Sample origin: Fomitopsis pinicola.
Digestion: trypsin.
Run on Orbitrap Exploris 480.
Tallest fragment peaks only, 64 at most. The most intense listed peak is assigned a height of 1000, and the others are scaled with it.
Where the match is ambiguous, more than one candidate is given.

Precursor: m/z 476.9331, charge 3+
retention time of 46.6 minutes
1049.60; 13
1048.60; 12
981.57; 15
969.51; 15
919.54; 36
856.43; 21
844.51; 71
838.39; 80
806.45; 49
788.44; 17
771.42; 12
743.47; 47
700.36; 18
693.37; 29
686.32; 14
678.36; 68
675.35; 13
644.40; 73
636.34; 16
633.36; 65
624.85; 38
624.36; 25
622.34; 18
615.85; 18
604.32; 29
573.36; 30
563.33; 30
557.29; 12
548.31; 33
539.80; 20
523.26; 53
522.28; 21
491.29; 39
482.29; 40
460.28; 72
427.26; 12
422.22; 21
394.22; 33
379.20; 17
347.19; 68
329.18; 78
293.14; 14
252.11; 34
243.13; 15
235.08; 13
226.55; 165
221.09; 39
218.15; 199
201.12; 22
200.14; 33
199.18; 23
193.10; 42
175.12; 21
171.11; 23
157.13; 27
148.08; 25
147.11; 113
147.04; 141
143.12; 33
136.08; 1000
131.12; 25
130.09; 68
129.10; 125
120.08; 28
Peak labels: y1 +K (147.11), y2 +A (218.15), y3 +E (347.19), y4 +I (460.28), y5 +L (573.36), y6 +A (644.40), y7 +V (743.47), y8 +T (844.51), y9 +H (981.57), y9++ (491.29), y10++ +N (548.31), y12++ +GL (633.36), b2 +YG (221.09), b5++ +LNH (293.14), b6 +T (686.32), b8 +VA (856.43), b9 +L (969.51), y1-H2O (129.10), y1-NH3 (130.09), y2-H2O (200.14), y2-NH3 (201.12), y3-H2O (329.18), y9-H2O++ (482.29), y10-NH3++ (539.80), y12-H2O++ (624.36), y12-NH3++ (624.85), a2 (193.10), int GL-CO (143.12), int GL (171.11), int IE (243.13), int NH (252.11), int ALIE (427.26), imm. Y (136.08)
Putative peptide: YGLNHTVALIEAK (confidence 99%)
Formula: C65H105N17O19
Calculated mass: 1427.7773 Da
Mass error: +0.1 ppm
Explained intensity: 70%
Backbone bonds with an ion: 12 of 12
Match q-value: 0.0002